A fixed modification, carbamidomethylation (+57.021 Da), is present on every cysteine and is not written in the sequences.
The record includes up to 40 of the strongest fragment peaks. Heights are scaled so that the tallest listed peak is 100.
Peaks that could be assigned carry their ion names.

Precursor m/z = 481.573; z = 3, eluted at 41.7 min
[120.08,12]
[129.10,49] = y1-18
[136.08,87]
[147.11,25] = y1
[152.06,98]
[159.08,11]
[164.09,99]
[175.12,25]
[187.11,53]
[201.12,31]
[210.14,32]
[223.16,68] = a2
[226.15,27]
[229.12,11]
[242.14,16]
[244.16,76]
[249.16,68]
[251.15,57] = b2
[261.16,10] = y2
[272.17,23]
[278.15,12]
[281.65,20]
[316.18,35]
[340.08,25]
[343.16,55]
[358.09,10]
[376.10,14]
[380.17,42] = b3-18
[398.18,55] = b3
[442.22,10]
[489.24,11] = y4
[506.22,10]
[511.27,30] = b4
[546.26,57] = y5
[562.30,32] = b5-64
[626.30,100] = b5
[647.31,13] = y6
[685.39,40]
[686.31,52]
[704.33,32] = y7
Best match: HIM[Oxidation]IDLGTGNNNK (99%)
Modifications: oxidation on M3
Calculated mass: 1441.6984 Da
Matched intensity: 38%
Species: Homo sapiens
Neutral mass: 1441.697 Da
Residues whose order the peaks leave open: H1-I2

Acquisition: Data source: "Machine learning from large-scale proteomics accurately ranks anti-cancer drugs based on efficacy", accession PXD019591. This one is from Homo sapiens. Conditions of this sample: material: cancer cell line. Enzymatic digestion was performed using trypsin. Data were collected on Q Exactive Plus.